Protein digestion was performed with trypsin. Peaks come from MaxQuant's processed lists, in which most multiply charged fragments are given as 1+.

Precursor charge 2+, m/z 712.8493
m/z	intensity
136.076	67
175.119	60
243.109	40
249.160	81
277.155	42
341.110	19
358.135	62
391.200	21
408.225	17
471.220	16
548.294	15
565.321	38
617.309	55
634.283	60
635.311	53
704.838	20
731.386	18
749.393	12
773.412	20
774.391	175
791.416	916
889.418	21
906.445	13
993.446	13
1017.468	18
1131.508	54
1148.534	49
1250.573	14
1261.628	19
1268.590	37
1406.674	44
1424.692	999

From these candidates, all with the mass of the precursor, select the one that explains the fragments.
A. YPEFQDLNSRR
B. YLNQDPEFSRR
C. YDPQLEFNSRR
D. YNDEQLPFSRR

B.

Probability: 99%
Assigned peaks: 175.12 [y1], 565.32 [y4], 791.42 [y6], 906.45 [y7], 1148.53 [y9], 1261.63 [y10], 277.16 [b2], 391.20 [b3], 634.28 [b5], 1250.57 [b10], 548.29 [y4-NH3], 773.41 [y6-H2O], 774.39 [y6-NH3], 889.42 [y7-NH3], 1017.47 [y8-NH3], 1131.51 [y9-NH3], 249.16 [a2], 1424.69 [precursor], 243.11 [NQ internal], 358.14 [NQD internal], 471.22 [LNQD internal], 136.08 [Imm-Y]